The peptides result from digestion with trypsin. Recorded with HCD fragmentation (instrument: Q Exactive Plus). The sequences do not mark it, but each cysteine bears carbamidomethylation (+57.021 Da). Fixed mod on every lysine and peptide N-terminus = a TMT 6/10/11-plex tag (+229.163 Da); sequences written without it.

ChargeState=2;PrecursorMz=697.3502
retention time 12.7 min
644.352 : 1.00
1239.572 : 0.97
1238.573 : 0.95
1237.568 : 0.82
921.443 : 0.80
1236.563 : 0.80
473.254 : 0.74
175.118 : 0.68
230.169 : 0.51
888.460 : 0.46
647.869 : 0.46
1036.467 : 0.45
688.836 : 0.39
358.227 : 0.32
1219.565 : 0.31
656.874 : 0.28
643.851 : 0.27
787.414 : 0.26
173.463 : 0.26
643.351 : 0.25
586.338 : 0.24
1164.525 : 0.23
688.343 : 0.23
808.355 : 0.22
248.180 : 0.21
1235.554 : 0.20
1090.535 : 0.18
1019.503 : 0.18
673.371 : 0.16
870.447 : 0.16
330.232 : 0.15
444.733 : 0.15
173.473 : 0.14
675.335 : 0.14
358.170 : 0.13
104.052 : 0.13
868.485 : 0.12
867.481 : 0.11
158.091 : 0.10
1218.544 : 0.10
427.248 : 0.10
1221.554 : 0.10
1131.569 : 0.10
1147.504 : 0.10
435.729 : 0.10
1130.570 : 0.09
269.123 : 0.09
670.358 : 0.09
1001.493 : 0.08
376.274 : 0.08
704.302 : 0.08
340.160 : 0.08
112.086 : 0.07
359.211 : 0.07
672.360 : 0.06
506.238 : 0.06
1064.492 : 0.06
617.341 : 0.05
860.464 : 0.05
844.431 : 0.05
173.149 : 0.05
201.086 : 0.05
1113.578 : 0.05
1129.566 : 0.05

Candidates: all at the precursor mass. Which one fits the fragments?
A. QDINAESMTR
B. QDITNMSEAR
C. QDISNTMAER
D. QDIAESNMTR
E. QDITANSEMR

C
Ion types: b and y; matched: 8 for A, 9 for B, 13 for C, 8 for D and 8 for E.

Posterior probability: 99%
Fragment annotation: 104.052 is imm. M | 112.086 is imm. R-NH3 | 158.091 is y1-NH3 | 175.118 is y1 | 201.086 is internal-AE | 230.169 is cleaved tag | 330.232 is a1 | 358.170 is y3-NH3 | 358.227 is b1 | 473.254 is b2 | 506.238 is y4 | 586.338 is b3 | 673.371 is b4 | 688.343 is parent-H2O++ | 688.836 is parent-NH3++ | 704.302 is y6-NH3 | 787.414 is b5 | 808.355 is y7 | 860.464 is a6 | 870.447 is b6-H2O | 888.460 is b6 | 921.443 is y8 | 1001.493 is b7-H2O | 1019.503 is b7 | 1036.467 is y9 | 1090.535 is b8